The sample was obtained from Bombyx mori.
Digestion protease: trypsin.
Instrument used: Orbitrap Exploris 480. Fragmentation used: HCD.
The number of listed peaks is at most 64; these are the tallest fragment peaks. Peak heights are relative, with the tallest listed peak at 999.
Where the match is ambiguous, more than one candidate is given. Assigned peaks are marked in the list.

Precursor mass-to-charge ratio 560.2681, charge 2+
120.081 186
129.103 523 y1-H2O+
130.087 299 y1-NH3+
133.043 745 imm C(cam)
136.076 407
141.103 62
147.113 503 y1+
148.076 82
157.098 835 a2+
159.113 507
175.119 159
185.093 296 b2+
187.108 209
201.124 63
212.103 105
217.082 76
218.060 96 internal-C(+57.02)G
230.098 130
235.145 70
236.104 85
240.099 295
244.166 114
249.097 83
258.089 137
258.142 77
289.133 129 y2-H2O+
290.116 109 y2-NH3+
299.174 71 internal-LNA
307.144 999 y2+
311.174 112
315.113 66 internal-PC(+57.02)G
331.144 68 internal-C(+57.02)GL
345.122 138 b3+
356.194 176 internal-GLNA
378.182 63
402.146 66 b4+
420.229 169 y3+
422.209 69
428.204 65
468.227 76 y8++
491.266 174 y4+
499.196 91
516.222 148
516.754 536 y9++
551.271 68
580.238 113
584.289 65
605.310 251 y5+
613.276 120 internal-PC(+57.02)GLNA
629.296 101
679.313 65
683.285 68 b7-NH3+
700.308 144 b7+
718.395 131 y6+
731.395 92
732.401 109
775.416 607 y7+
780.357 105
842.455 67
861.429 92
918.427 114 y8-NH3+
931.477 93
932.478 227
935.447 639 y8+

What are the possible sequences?
SPC(+57.02)GLNAIC(+57.02)K, probability 99%

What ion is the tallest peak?
Assignment for m/z 307.144: y2+, i.e. the last 2 residues (CK), charge 1+.

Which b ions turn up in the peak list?
b2, b3, b4 and b7.